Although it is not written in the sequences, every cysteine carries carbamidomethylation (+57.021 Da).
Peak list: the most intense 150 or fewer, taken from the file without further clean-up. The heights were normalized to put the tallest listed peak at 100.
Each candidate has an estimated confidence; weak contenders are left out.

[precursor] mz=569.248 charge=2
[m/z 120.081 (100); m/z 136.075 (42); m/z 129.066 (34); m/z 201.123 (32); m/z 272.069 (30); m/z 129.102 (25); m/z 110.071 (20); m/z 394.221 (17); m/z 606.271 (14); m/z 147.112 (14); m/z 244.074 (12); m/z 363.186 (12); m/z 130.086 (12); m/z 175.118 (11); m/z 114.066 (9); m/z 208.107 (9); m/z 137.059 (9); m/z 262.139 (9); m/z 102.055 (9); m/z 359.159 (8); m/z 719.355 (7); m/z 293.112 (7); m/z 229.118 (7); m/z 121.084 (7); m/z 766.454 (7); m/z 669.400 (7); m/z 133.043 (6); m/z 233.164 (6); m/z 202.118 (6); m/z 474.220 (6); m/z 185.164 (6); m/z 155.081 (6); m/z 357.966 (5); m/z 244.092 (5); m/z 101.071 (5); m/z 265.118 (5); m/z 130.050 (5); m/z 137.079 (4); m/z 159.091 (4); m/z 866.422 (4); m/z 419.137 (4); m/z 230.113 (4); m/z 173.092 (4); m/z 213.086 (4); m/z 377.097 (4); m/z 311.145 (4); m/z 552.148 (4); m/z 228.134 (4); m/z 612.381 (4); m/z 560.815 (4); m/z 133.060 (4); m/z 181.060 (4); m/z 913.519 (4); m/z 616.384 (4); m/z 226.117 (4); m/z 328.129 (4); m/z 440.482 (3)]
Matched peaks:
y1 147.112
y2 262.139
y3 363.186
y5 606.271
y6 719.355
y7 866.422
b2 272.069
b3 419.137
y1-H2O 129.102
y1-NH3 130.086
y4-NH3 474.220
a2 244.074
imm Q 101.071
imm F 120.081
imm C(cam) 133.043
imm F 13C 121.084
Sequence: [Gln->pyro-Glu]-QCFLDQTDK [99%]
Molecular formula: C48H72N12O18S
Share of listed intensity explained: 44%
Bond coverage: 6 of 8
Organism: Rattus norvegicus
Observed mass: 1136.481 Da

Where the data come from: Sample: Rattus norvegicus. The sample: method: nanoLC-MS/MS, data-dependent acquisition, label-free. Digestion of the proteins employed trypsin.